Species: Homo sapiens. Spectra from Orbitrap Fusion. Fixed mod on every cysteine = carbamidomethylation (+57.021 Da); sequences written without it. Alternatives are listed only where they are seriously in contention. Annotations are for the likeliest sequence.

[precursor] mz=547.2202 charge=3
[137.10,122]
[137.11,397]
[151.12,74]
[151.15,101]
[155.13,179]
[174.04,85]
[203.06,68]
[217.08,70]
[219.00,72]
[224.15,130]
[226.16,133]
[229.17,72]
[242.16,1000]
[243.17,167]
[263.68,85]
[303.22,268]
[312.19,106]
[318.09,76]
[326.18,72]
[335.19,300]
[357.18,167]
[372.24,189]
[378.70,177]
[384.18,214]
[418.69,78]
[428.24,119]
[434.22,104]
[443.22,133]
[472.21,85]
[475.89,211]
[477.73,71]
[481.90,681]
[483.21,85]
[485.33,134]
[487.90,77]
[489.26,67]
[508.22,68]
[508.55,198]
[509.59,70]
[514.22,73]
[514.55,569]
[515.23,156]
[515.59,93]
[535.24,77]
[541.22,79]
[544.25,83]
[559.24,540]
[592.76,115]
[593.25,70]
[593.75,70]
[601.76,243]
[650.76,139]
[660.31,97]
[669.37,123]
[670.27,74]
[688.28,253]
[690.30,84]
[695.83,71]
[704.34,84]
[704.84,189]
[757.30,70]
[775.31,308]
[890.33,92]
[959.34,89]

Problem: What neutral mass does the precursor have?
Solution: 1638.639 Da, i.e. (m/z − 1.00728) × 3.

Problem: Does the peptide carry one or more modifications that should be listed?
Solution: Yes. The peptide carries the following: a heavy SILAC label on R1, a heavy SILAC label on K2, phosphorylation on S3, phosphorylation on S5 and a heavy SILAC label on K13.

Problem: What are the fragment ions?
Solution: 155.13 y1 | 242.16 y2 | 357.18 y3 | 472.21 y4 | 559.24 y5 | 688.28 y6 | 775.31 y7 | 890.33 y8 | 303.22 b2 | 137.11 y1-H2O | 224.15 y2-H2O | 670.27 y6-H2O | 757.30 y7-H2O | 372.24 b3-H3PO4 | 485.33 b4-H3PO4 | 243.17 b4-H3PO4 2+ | 384.18 b6-H3PO4 2+ | 593.25 b10-H3PO4 2+ | 650.76 b11-H3PO4 2+ | 514.55 prec-H3PO4 3+ | 203.06 internal DS | 217.08 internal SE | 318.09 internal SDD | 593.75 b10-H3PO4 2+ iso1

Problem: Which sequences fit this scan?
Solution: R[+10.0083]K[+8.0142]S[+79.9663]LS[+79.9663]DSESDDSK[+8.0142]
Conf.: 0.98

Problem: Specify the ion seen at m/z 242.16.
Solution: The signal at m/z 242.16 is annotated y2: the last 2 residues (SK), charge 1+.

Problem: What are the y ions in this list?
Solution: y1, y2, y3, y4, y5, y6, y7 and y8.